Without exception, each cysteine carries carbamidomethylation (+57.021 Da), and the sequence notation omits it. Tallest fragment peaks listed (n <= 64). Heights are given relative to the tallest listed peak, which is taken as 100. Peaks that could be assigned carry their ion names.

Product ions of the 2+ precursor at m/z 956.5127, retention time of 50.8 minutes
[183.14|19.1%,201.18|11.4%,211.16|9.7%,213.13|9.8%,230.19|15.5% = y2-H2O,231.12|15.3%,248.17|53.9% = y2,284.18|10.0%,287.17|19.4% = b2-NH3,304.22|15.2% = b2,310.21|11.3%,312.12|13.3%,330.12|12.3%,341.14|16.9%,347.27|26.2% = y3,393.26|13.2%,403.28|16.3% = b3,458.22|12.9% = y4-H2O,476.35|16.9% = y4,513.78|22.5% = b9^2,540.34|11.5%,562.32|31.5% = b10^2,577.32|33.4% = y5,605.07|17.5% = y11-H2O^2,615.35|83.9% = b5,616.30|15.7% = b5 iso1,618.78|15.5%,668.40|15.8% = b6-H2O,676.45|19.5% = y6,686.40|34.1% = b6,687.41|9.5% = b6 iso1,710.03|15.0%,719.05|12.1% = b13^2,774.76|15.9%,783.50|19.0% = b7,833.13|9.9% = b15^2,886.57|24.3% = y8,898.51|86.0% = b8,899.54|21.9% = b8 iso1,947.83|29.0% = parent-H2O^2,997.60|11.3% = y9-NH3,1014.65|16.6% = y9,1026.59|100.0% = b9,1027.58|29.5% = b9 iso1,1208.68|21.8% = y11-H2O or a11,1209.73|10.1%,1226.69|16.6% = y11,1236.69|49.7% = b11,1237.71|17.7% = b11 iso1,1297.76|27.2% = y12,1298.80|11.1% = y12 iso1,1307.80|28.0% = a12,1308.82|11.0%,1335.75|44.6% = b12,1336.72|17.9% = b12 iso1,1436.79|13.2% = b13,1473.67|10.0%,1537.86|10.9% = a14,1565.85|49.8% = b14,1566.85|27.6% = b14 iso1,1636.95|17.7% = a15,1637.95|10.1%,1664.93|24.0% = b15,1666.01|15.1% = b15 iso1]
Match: FRVPDAPDQPIVTEVTK
Probability: 0.99
Modifications: none

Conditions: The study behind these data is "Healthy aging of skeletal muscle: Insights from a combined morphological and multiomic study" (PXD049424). Taxon: Homo sapiens. Conditions of this sample: material: skeletal muscle biopsy; clinical group: healthy (no neuromuscular disorder); extract: whole tissue protein lysate, tryptic digest. The protein sample was treated with trypsin for digestion. Instrument: Orbitrap Fusion Lumos, HCD. Fragment masses are of low resolution, good to about 0.5 m/z.